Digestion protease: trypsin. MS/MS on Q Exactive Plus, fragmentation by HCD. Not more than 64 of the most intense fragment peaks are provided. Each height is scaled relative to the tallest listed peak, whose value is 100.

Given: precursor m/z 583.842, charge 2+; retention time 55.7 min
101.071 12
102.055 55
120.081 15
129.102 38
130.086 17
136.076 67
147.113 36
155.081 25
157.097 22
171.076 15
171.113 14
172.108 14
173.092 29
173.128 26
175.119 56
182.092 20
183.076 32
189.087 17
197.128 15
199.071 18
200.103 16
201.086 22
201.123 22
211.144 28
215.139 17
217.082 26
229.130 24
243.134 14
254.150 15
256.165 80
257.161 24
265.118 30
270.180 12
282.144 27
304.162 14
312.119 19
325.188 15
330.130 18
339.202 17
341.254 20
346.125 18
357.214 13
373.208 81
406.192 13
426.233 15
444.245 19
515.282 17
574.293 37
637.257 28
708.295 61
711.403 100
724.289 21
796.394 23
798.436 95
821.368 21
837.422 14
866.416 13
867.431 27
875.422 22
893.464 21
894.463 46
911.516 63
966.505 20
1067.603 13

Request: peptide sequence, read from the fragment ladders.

The neutral mass is 1165.669 Da for the 2+ precursor at m/z 583.842.

y series read C-terminus first; origin at water plus a proton (19.018):
y1 147.113: +128.095 = K
y3 373.208: +226.095 = a gap (could be E + P, in either order)
y4 444.245: +71.037 = A
y5 515.282: +71.037 = A
y7 711.403: +196.121 = a gap (could be P + V, in either order)
y8 798.436: +87.033 = S
y9 911.516: +113.080 = L/I
y(n) 1067.603: +156.087 = a gap (could be R, or G + V, in either order)
Going from the last y ion to the whole peptide (MH+): 99.07 = V

b ions, from the N-terminus, starting at a proton (1.007):
b(n) 157.097: +156.090 = a gap (could be R, or G + V, in either order)
b(n) 256.165: +99.068 = V

b 157.097 plus y 1067.603 differs from the neutral mass plus two protons by 57.02 = G

The steps fix VGVLS[gap 196.121]AA[gap 226.095]K, where a mass stands for residues that they leave open. I and L are not distinguished.

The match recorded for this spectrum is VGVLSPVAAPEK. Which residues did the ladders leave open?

PV weighs 196.121, for the gap of 196.121.
PE weighs 226.095, for the gap of 226.095.
Total: 1165.671 Da calculated, 1165.669 Da from the precursor.

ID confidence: secure
Fragment assignments: [(102.055, "imm. E"), (129.102, "a2"), (130.086, "y1-NH3"), (147.113, "y1"), (157.097, "b2"), (256.165, "b3"), (270.180, "GVL internal"), (339.202, "PVAA internal"), (357.214, "GVLS internal"), (373.208, "y3"), (426.233, "y4-H2O"), (444.245, "y4"), (515.282, "y5"), (711.403, "y7"), (798.436, "y8"), (911.516, "y9"), (1067.603, "y11")]